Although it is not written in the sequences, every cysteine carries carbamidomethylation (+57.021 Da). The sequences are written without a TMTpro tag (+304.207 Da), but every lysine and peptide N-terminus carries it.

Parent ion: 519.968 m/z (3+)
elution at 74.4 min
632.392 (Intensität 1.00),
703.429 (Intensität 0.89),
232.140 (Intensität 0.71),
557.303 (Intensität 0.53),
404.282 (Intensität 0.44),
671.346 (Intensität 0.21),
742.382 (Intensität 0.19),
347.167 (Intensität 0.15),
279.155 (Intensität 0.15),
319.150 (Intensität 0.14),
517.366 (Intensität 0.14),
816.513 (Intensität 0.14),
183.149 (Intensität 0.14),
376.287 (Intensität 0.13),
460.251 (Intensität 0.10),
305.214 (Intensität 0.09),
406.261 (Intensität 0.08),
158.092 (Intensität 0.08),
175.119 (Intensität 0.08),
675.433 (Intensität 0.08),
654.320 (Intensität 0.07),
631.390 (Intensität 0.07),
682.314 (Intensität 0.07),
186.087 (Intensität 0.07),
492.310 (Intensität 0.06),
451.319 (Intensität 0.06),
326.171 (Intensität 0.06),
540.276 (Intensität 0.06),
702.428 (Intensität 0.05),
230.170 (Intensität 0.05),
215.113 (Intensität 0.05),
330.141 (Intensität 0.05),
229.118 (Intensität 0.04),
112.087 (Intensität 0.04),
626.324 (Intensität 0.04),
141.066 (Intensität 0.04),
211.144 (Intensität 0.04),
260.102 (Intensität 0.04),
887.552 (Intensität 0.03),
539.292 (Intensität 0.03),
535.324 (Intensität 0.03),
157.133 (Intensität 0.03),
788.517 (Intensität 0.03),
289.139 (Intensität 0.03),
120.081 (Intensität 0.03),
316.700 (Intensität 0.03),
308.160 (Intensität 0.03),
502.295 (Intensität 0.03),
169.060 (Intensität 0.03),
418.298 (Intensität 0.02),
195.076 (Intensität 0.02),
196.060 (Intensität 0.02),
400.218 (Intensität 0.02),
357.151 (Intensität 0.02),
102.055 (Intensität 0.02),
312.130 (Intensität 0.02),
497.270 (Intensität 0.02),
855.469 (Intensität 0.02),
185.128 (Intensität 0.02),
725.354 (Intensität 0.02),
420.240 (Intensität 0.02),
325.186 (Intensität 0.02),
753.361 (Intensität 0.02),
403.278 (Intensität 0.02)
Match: VIN(deam)ALANPIDGR
Certainty: 0.99
Runners-up: none found
Monoisotopic mass: 1556.8847 Da; Matched intensity: 84%; Cleavages seen: 11 of 11; Taxon: Arabidopsis thaliana
Peak assignments: y1 at 175.119; y2 at 232.140; y3 at 347.167; y4 at 460.251; y5 at 557.303; y5^2 at 279.155; y6 at 671.346; y7 at 742.382; y8 at 855.469; b1 at 404.282; b2 at 517.366; b3 at 632.392; b4 at 703.429; b5 at 816.513; b6 at 887.552; y1-17 at 158.092; y2-17 at 215.113; y3-17 at 330.141; y5-18 at 539.292; y5-17 at 540.276; y6-17 at 654.320; y7-17 at 725.354; a1 at 376.287; a4 at 675.433; a5 at 788.517; internal-AL-28 at 157.133; internal-PI-28 at 183.149; internal-AL at 185.128; internal-AN at 186.087; internal-PI at 211.144; internal-IN(deam) at 229.118; internal-NPI at 325.186; internal-PID at 326.171; immonium R-17 at 112.087; tag ion at 305.214

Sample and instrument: Organism of origin: Arabidopsis thaliana. Experimental condition: material: seedlings; medium: MS solid medium. Proteins were proteolysed with trypsin. Instrument: Q Exactive HF, HCD.